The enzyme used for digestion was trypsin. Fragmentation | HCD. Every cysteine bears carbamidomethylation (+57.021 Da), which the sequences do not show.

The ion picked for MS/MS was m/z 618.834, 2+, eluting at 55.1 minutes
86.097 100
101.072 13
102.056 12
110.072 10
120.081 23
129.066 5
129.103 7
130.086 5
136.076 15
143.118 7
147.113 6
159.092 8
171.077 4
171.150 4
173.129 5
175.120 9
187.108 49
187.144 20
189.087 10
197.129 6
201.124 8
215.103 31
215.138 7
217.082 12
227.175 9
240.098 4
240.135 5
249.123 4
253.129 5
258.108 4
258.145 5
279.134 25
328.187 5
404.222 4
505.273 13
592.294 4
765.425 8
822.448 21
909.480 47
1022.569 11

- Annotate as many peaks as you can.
  175.120 y1+ +R, 404.222 y3+ +QT, 505.273 y4+ +T, 765.425 y6+ +FI, 822.448 y7+ +G, 909.480 y8+ +S, 1022.569 y9+ +I, 215.103 b2+ +DV, 328.187 b3+ +I, 187.108 a2+, 173.129 int(IS-CO), 187.144 int(IT-CO), 197.129 int(IT-H2O), 201.124 int(IS), 215.138 int(IT), 240.135 int(ISG-H2O), 258.145 int(ISG), 86.097 imm. L/I, 101.072 imm. Q, 120.081 imm. F

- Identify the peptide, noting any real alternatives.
  - DVISGFITQTR (prob. 99%)

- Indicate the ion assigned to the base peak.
  Ion imm. L/I is the peak at m/z 86.097: the immonium ion of leucine or isoleucine.